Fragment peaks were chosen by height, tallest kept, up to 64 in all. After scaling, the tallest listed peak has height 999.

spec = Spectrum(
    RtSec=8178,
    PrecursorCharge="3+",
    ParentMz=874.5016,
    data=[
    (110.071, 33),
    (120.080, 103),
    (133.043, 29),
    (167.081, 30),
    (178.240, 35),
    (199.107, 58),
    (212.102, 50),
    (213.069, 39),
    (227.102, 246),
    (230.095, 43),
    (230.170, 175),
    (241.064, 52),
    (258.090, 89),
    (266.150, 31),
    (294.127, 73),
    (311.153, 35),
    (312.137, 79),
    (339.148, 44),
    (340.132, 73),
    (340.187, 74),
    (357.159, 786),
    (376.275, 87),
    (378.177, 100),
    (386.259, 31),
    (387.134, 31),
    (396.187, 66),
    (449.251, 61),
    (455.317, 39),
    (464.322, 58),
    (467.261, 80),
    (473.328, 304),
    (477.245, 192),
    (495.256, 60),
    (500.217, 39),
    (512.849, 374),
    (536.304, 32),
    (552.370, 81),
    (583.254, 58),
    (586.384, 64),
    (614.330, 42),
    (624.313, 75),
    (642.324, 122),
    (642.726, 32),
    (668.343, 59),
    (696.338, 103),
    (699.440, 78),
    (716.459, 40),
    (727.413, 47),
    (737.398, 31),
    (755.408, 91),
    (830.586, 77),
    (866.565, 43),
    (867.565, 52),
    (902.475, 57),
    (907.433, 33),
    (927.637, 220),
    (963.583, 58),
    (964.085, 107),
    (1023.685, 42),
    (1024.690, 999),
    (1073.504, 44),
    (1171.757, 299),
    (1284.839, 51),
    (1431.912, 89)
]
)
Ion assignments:
m/z 376.275: y1
m/z 473.328: y2
m/z 830.586: y3
m/z 927.637: y4
m/z 464.322: y4^2
m/z 1024.690: y5
m/z 512.849: y5^2
m/z 1171.757: y6
m/z 586.384: y6^2
m/z 1284.839: y7
m/z 1431.912: y8
m/z 716.459: y8^2
m/z 963.583: y14^2
m/z 258.090: b2
m/z 357.159: b3
m/z 583.254: b5
m/z 696.338: b6
m/z 907.433: b9
m/z 455.317: y2-18
m/z 339.148: b3-18
m/z 1073.504: b11-18
m/z 133.043: a1
m/z 230.095: a2
m/z 668.343: a6
m/z 199.107: int(PE-28)
m/z 212.102: int(PGG)
m/z 227.102: int(PE)
m/z 340.187: int(PEI)
m/z 396.187: int(PGGPS)
m/z 495.256: int(PGGPSV)
m/z 536.304: int(PVPEI)
m/z 552.370: int(PPK(tmt))
m/z 699.440: int(FPPK(tmt))
m/z 120.080: Imm-F
m/z 230.170: cleaved tag
m/z 964.085: y14^2+i
What it could be:
#1 C(cam)PVPEIPGGPSVFIFPPK(tmt)PK(tmt) (0.99)
PTMs: carbamidomethylation on C1, a TMT 6/10/11-plex tag on K18 and a TMT 6/10/11-plex tag on K20
Chemical formula: C120[13C]8H199N25[15N]2O29S
Mass error: -1.0 ppm
Backbone bonds with an ion: 13 of 19
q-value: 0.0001

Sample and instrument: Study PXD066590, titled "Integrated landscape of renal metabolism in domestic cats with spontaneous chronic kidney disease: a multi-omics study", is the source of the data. Taxon: Felis catus. Experimental condition: material: kidney medulla. Peptides were produced with trypsin as the protease. The instrument used was Orbitrap Fusion Lumos.